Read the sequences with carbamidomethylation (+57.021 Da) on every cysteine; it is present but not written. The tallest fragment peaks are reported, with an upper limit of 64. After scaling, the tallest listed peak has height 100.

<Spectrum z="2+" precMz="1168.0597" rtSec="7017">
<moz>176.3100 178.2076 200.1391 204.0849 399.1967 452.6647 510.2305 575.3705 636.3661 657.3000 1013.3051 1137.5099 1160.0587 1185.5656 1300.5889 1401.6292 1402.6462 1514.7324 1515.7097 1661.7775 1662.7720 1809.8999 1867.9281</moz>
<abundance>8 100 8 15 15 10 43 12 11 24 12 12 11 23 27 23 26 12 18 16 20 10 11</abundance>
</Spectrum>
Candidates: {"QVGNQFFLTN[Deamidated]GEMMTFDKVK": "good"}
Calculated mass: 2334.1024 Da
Error: +1.0 ppm
Share of listed intensity explained: 48%
Backbone bonds with an ion: 7 of 19
Protein match: Mannose-binding protein C (EGK_19851, G7N2G0)
Position in protein: 133-152
Fragment annotation:
636.3661	y5
1185.5656	y10
1300.5889	y11
1401.6292	y12
1514.7324	y13
1661.7775	y14
399.1967	b4
510.2305	b5-NH3
657.3000	b6-NH3
200.1391	a2
1662.7720	y14 M+1

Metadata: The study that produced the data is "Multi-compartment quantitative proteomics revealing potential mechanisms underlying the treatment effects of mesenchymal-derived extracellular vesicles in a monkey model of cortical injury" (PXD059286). Taxon: Macaca mulatta. Sample details: material: depleted plasma; health: cortical injury of primary motor cortex; time: 14 days after injury (before second infusion). Enzyme: trypsin. Instrument used: Orbitrap Fusion Lumos. Fragmentation used: HCD.